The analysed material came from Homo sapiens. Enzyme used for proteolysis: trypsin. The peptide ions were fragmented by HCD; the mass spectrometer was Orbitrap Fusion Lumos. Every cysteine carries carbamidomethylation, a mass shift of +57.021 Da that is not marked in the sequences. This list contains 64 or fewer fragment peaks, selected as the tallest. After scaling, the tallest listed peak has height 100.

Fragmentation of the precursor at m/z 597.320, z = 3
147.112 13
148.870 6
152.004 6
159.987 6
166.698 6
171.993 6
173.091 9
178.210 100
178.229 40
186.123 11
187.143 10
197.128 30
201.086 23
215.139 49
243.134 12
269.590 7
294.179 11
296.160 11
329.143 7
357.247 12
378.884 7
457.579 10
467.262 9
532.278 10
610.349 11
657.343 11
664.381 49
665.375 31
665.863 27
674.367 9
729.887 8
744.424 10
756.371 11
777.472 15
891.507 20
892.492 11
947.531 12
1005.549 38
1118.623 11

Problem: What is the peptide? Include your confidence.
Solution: ELAEQTLNNIK(gg)QFK (0.99)

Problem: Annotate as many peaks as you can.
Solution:
mz,ion
147.112,y1+
173.091,internal-AE-CO
201.086,internal-AE
215.139,a2+
243.134,b2+
294.179,y2+
296.160,b3-H2O+
329.143,internal-AEQ
610.349,y9++
664.381,y4+
665.375,y10-H2O++
665.863,y10-NH3++
674.367,y10++
729.887,y11-H2O++
777.472,y5+
891.507,y6+
1005.549,y7+
1118.623,y8+

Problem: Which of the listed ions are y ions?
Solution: y1, y2, y4, y5, y6, y7, y8, y9 and y10.

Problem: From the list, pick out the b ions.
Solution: b2.